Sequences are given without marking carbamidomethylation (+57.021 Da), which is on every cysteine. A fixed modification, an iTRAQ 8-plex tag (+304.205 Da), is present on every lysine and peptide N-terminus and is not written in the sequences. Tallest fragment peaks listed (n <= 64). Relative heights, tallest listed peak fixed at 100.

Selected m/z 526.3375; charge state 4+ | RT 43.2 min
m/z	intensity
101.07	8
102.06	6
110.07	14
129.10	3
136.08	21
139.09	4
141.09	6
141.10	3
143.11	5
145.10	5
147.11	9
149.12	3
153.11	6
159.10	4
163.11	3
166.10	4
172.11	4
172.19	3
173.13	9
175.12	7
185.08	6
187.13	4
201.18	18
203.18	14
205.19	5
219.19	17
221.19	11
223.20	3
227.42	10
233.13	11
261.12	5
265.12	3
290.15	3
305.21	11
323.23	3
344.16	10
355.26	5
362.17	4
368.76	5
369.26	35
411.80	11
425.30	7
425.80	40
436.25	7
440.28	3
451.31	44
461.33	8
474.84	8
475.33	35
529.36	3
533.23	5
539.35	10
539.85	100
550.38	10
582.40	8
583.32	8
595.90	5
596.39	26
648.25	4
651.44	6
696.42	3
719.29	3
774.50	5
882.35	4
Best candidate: KLVELPYTVK - confident
Modified residues: only the fixed ones
Molecular formula: C78[13C]21H168N21[15N]3O24
Theoretical neutral mass: 2101.3279 Da
Precursor error: -3.3 ppm
Explained intensity: 49%
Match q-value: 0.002
Taxon: Capra hircus
Residues the ladder does not order: P6-T8
Matched peaks: 539.85 (b4(2+)); 451.31 (y1); 425.80 (b2(2+)); 475.33 (b3(2+)); 369.26 (b1(2+)); 596.39 (b5(2+)); 136.08 (immonium Y); 305.21 (tag ion); 550.38 (y2); 102.06 (immonium E)

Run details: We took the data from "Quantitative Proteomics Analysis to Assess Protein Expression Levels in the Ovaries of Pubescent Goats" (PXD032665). Sample organism: Capra hircus. Sample conditions: strain: Anhui white goat; material: ovary; itraq mix: prepubertal and pubertal ovaries. The proteins were cleaved with trypsin. Acquisition was done on Q Exactive HF.